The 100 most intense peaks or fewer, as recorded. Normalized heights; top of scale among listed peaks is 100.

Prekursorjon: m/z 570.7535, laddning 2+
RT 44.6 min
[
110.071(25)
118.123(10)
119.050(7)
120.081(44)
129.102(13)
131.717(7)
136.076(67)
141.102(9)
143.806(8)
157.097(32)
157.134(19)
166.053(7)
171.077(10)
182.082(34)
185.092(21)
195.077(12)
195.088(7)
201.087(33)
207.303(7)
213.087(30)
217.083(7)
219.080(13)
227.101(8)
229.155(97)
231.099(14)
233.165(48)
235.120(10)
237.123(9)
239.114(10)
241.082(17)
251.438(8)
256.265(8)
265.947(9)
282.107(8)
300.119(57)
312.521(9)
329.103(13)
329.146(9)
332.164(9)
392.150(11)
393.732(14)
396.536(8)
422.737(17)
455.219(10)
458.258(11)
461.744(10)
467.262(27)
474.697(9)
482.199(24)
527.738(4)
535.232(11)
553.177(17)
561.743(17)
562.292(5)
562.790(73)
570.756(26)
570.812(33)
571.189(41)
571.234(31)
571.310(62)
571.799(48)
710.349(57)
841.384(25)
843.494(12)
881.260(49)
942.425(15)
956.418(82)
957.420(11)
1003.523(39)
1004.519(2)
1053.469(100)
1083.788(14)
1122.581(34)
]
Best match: SPDMNETHPL, 99%
PTMs: none; Chemical formula: C47H73N13O18S; Mass error: +0.6 ppm; Intensity explained: 36%; Bond coverage: 6 of 9; Source protein: General transcription factor 3C polypeptide 2 (GTF3C2, Q8WUA4); Location: 420-429; Observed mass: 1139.492 Da; Residues whose order the peaks leave open: N5-E6, T7-H8, P9-L10
Interpreted peaks:
229.155 → y2
467.262 → y4
710.349 → y6
841.384 → y7
956.418 → y8
1053.469 → y9
185.092 → b2
300.119 → b3
282.107 → b3-H2O
157.097 → a2
561.743 → prec-H2O^2
570.756 → prec^2
482.199 → int. NETH
110.071 → immonium H
957.420 → y8 iso1

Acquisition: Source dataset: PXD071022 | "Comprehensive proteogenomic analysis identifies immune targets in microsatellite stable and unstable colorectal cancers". Source species: Homo sapiens. Sample conditions: material: primary tumor tissue (rectum); clinical group: rectum adenocarcinoma; extract: HLA class I peptides (W6/32 immunoprecipitation). Proteolytic digestion was not part of the sample preparation. Run on Orbitrap Ascend.